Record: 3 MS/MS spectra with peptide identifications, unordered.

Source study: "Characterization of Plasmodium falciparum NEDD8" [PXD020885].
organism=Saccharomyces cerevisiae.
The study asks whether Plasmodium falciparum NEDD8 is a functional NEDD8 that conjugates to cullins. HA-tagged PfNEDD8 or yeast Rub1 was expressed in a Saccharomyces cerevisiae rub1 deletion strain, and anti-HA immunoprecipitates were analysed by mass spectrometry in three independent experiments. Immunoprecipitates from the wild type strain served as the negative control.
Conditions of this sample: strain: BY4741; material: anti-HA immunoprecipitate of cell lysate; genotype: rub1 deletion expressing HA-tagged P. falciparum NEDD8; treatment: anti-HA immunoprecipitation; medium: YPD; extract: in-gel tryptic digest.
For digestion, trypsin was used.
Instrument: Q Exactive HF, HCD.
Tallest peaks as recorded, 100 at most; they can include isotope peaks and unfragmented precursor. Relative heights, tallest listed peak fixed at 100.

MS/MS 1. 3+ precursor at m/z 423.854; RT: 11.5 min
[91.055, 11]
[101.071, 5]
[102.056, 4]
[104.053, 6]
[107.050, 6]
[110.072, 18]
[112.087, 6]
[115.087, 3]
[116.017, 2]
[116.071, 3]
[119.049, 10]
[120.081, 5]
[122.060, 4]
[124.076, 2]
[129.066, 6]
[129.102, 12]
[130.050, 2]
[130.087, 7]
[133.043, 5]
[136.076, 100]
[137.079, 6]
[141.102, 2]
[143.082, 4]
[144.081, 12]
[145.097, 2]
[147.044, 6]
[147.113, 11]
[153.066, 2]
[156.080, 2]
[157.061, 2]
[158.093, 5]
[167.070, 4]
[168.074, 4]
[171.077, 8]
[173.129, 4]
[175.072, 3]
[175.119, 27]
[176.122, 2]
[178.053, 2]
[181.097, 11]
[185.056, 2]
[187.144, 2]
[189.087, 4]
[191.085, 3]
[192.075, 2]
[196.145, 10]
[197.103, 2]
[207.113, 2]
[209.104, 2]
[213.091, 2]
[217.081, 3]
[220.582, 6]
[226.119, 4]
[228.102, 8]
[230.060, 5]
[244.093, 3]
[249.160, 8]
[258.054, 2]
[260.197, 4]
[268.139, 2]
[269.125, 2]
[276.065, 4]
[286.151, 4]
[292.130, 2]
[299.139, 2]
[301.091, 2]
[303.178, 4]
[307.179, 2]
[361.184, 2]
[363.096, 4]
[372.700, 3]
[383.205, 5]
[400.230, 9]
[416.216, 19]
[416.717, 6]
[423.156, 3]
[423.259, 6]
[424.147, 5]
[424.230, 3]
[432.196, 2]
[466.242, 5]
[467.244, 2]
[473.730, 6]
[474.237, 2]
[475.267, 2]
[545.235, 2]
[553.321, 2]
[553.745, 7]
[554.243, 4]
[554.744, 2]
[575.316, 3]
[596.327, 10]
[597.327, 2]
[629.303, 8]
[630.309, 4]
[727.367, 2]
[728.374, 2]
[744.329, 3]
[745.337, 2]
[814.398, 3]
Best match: YC[Carbamidomethyl]DSMGRPQR, probability 99%
PTMs: carbamidomethylation on C2
Intensity explained: 46%
Species: Saccharomyces cerevisiae
Fragment annotation: 101.071 Q immonium | 104.053 M immonium | 112.087 R-NH3 immonium | 133.043 C(cam) immonium | 136.076 Y immonium | 137.079 Y immonium 13C | 158.093 y1-NH3 | 175.119 y1 | 176.122 y1 13C | 226.119 int(PQ) | 276.065 int(C[Carbamidomethyl]D) | 286.151 y2-NH3 | 303.178 y2 | 307.179 y5²⁺ | 363.096 int(C[Carbamidomethyl]DS) | 372.700 y6²⁺ | 383.205 y3-NH3 | 400.230 y3 | 416.216 y7²⁺ | 416.717 y7²⁺ 13C | 473.730 y8²⁺ | 545.235 y9-NH3²⁺ | 553.745 y9²⁺ | 554.243 y9²⁺ 13C | 554.744 y9²⁺ 13C2 | 596.327 y5-NH3 | 597.327 y5-NH3 13C | 727.367 y6-NH3 | 728.374 y6-NH3 13C | 814.398 y7-NH3

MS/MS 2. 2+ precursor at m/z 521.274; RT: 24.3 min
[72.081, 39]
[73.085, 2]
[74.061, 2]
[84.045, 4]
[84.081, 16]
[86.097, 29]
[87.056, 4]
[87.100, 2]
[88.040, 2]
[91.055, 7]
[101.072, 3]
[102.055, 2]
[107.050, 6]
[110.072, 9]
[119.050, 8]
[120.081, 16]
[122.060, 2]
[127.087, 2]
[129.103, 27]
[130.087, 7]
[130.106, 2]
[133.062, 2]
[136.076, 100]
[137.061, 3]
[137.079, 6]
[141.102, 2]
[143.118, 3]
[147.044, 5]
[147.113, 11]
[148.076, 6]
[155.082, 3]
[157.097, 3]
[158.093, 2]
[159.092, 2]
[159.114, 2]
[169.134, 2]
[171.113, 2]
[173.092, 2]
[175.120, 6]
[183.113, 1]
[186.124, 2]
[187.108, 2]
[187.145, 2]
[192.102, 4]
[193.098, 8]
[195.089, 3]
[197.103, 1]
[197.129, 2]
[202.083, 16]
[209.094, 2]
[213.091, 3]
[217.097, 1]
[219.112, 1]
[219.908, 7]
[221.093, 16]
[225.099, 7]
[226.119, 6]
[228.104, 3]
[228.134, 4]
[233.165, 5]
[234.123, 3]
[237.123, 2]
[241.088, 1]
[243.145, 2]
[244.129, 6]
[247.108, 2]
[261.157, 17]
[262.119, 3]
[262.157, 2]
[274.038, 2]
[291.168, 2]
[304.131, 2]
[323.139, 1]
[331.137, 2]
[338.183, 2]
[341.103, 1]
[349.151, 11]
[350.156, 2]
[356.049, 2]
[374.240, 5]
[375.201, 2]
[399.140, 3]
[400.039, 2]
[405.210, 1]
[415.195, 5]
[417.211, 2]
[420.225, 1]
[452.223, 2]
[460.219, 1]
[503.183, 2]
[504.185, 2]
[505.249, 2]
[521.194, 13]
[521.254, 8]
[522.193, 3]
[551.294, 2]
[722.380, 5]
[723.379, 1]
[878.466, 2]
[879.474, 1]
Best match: YGVSNFLNK, probability 99%
PTMs: none
Intensity explained: 65%
Species: Saccharomyces cerevisiae
Fragment annotation: 72.081 V immonium | 73.085 V immonium 13C | 84.081 K-NH3 immonium | 86.097 L/I immonium | 87.056 N immonium | 87.100 L/I immonium 13C | 120.081 F immonium | 129.103 y1-H2O | 130.087 y1-NH3 | 130.106 y1-H2O 13C | 136.076 Y immonium | 137.079 Y immonium 13C | 147.113 y1 | 157.097 int(GV) | 159.114 int(VS-CO) | 187.108 int(VS) | 193.098 a2 | 202.083 int(SN) | 221.093 b2 | 228.134 int(LN) | 234.123 int(NF-CO) | 243.145 y2-H2O | 244.129 y2-NH3 | 261.157 y2 | 262.119 int(NF) | 262.157 y2 13C | 349.151 int(SNF) | 350.156 int(SNF) 13C | 374.240 y3 | 375.201 int(NFL) | 722.380 y6 | 723.379 y6 13C | 878.466 y8 | 879.474 y8 13C

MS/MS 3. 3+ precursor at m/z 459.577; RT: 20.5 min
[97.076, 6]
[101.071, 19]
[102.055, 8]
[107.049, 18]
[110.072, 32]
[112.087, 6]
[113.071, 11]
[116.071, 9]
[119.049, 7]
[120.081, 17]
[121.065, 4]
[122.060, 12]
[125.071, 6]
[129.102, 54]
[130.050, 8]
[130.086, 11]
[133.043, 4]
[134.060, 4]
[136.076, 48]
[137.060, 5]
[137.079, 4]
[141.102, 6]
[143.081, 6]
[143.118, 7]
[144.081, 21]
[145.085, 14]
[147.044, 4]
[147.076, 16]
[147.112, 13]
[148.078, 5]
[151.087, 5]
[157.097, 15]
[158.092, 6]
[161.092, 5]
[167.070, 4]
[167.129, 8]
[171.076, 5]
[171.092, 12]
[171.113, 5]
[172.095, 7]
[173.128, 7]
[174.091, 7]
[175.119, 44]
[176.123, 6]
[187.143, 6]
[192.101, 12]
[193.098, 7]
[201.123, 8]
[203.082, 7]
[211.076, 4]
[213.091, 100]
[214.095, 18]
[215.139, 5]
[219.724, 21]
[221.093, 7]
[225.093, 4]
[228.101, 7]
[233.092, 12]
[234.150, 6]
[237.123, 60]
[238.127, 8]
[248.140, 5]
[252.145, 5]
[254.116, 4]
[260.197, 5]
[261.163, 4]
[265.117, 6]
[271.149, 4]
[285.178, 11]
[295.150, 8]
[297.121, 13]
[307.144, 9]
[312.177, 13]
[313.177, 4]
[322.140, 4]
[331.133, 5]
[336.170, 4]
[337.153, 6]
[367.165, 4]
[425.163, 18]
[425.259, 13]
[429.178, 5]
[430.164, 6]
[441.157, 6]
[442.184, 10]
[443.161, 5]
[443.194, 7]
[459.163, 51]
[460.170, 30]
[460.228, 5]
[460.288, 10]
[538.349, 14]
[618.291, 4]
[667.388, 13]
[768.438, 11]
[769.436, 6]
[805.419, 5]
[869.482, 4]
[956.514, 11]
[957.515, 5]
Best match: TYGVSTTEIIHR, probability 99%
PTMs: none
Intensity explained: 29%
Species: Saccharomyces cerevisiae
Fragment annotation: 102.055 E immonium | 110.072 H immonium | 112.087 R-NH3 immonium | 136.076 Y immonium | 137.079 Y immonium 13C | 158.092 y1-NH3 | 175.119 y1 | 176.123 y1 13C | 237.123 a2 | 238.127 a2 13C | 261.163 y4-NH3²⁺ | 265.117 b2 | 295.150 y2-NH3 | 312.177 y2 | 322.140 b3 | 425.259 y3 | 538.349 y4 | 667.388 y5 | 768.438 y6 | 769.436 y6 13C | 869.482 y7 | 956.514 y8 | 957.515 y8 13C